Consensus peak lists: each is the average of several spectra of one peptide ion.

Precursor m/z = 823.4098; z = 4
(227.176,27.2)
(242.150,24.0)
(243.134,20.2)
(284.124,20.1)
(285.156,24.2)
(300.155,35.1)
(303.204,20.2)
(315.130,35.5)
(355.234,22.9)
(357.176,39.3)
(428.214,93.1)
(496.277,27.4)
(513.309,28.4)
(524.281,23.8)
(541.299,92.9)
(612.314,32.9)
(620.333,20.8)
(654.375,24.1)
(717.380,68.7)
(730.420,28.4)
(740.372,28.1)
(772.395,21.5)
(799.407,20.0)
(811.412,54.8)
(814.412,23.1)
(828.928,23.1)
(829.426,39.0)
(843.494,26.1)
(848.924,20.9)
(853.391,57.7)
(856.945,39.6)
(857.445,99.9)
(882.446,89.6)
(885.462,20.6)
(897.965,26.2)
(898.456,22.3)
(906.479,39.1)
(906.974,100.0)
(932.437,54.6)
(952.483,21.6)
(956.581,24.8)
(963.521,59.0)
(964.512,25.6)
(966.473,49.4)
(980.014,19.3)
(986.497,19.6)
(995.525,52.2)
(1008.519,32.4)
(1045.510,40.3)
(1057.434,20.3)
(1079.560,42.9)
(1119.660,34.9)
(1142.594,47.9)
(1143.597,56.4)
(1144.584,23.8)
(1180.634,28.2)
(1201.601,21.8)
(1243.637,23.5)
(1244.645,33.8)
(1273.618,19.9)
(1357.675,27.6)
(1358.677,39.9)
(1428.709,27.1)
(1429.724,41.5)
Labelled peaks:
ion	m/z
y2	303.204
y6	730.420
y7	843.494
y8	956.581
y9	1119.660
y17++	980.014
y18++	1008.519
b10	1045.510
Ranking:
1. VSPIGTFQNTDN(+0.98)GPNEEADALYLIEQLGKR (prob. 70%)
2. VSPIGTFQN(+0.98)TDNGPNEEADALYLIEQLGKR (prob. 15%)
Too few site-determining ions to place the modification firmly.
Protein's organism: Escherichia coli

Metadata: Sample origin: Escherichia coli. Fragmentation = HCD.